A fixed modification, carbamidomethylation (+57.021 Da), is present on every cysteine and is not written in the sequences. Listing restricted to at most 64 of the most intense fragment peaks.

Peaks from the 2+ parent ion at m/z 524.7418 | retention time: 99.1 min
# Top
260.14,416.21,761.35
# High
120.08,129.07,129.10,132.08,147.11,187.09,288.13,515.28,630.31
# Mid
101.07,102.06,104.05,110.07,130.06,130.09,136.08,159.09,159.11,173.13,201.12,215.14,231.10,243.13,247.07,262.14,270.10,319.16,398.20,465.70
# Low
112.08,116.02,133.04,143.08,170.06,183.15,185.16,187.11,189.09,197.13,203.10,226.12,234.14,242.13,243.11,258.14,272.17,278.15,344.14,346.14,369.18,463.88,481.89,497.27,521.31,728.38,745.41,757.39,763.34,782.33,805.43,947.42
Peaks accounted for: 147.11 = y1 +K; 262.14 = y2 +D; 319.16 = y3 +G; 416.21 = y4 +P; 515.28 = y5 +V; 258.14 = y5^2; 630.31 = y6 +D; 761.35 = y7 +M; 947.42 = y8 +W; 288.13 = b2 +TW; 129.10 = y1-H2O; 130.09 = y1-NH3; 398.20 = y4-H2O; 497.27 = y5-H2O; 465.70 = y8-NH3^2; 260.14 = a2; 197.13 = int(VP); 247.07 = int(MD); 346.14 = int(MDV); 369.18 = int(DVPG); 104.05 = imm(M); 159.09 = imm(W)
Candidates, best first:
- TWMDVPGDK, 99%
Chemical formula: C46H69N11O15S
Explained intensity: 63%
Bonds covered: 8 of 8
Measured neutral mass: 1047.469 Da
Order not fixed by the main ion series: none

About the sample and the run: Sample origin: Homo sapiens. Sample conditions: material: colorectal tissue, microdissected cells (FFPE); clinical group: normal mucosa. MS/MS fragmentation: HCD.